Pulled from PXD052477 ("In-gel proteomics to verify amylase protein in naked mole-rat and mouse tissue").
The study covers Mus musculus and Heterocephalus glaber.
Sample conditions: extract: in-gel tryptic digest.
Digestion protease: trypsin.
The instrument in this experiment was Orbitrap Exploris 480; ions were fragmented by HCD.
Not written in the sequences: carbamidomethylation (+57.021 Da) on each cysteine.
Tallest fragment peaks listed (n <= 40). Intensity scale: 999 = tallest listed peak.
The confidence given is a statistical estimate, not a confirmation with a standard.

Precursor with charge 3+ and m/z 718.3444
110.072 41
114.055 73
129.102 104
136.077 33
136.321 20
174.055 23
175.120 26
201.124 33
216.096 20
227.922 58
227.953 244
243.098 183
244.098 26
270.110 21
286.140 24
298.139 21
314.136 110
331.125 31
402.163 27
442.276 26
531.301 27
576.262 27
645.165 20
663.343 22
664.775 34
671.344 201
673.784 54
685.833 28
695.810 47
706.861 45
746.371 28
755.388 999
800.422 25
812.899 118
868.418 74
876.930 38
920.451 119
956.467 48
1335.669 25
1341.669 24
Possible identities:
- (ac)-AEASQDPAPEAEALAEARER - 99%
Mods: acetylation on the N-terminus | Error: +3.8 ppm | Intensity explained: 69% | Order not fixed by the main ion series: P9-E16, A17-E19
Marked peaks: 755.388: y14^2+ | 671.344: y12^2+ | 243.098: b2 | 920.451: y17^2+ | 812.899: y15^2+ | 314.136: b3 | 868.418: y16-NH3^2+ | 114.055: b1 | 706.861: y13^2+ | 876.930: y16^2+ | 331.125: internal-SQD | 531.301: y4 | 402.163: internal-ASQD | 175.120: y1 | 286.140: a3 | 1341.669: y12 | 298.139: internal-APE | 216.096: internal-SQ